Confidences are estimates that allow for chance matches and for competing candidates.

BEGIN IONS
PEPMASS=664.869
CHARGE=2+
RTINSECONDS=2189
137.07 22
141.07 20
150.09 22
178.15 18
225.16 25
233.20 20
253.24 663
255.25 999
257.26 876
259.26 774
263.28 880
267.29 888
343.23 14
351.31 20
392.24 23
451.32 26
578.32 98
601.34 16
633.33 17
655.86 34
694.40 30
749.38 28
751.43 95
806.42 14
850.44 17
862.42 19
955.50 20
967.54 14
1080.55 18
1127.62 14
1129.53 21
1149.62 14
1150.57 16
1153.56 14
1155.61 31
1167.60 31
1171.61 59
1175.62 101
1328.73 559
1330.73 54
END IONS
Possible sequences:
* [TMTpro]-SADGNEK[TMTpro] (tentative)
* [TMTpro]-SGEGADGK[TMTpro] (doubtful)
More than one peptide fits the precursor and some of the fragments.
Identified fragments (best match): 392.24 is b(1) | 451.32 is y(1) | 578.32 is b(3) | 655.86 is parent-H2O^2+ | 694.40 is y(3) | 749.38 is b(5) | 751.43 is y(4) | 1328.73 is parent

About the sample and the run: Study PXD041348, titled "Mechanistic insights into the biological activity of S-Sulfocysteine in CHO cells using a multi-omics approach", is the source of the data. Source organism: Cricetulus griseus. Experimental condition: run type: fraction series; strain: CHO-K1 GS; material: cells; extract: tryptic peptides, high pH reversed-phase fraction; fraction: fraction 2. Digestion: trypsin. Note that the instrument was timsTOF Pro.